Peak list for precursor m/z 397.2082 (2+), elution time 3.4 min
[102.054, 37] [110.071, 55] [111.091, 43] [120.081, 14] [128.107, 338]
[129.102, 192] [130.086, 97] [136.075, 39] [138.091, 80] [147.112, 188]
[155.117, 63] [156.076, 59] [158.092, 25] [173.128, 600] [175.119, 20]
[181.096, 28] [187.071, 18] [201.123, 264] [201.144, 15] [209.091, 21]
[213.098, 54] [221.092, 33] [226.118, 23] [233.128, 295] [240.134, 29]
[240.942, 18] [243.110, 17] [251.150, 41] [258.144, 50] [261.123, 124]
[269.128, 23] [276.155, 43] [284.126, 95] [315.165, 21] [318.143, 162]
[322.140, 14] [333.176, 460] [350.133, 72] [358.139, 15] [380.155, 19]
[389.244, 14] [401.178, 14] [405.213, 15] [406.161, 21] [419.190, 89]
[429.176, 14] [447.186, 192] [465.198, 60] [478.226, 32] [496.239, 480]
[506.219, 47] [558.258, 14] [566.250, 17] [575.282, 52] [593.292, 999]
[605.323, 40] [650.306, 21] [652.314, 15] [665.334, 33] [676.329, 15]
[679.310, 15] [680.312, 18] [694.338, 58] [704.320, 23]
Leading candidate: VTPYGEK (0.99)
Modified residues: none
Chemical formula: C36H56N8O12
Monoisotopic mass: 792.4018 Da
Precursor mass error: +0.1 ppm
Cleavages seen: 6 of 6
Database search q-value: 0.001
Order not shown by the fragments: none
Assignments: 102.054 = imm E, 129.102 = y1-H2O, 130.086 = y1-NH3, 136.075 = imm Y, 147.112 = y1, 173.128 = a2, 187.071 = internal GE, 201.123 = b2, 221.092 = internal YG, 233.128 = internal PY-CO, 258.144 = y2-H2O, 261.123 = internal PY, 276.155 = y2, 315.165 = y3-H2O, 318.143 = internal PYG, 333.176 = y3, 350.133 = internal YGE, 419.190 = internal TPYG, 447.186 = internal PYGE, 478.226 = y4-H2O, 496.239 = y4, 575.282 = y5-H2O, 593.292 = y5, 676.329 = y6-H2O, 694.338 = y6

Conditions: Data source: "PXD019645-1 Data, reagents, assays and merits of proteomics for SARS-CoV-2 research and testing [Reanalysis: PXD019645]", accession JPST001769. Proteins were subjected to digestion with trypsin. Instrument = Orbitrap Fusion Lumos.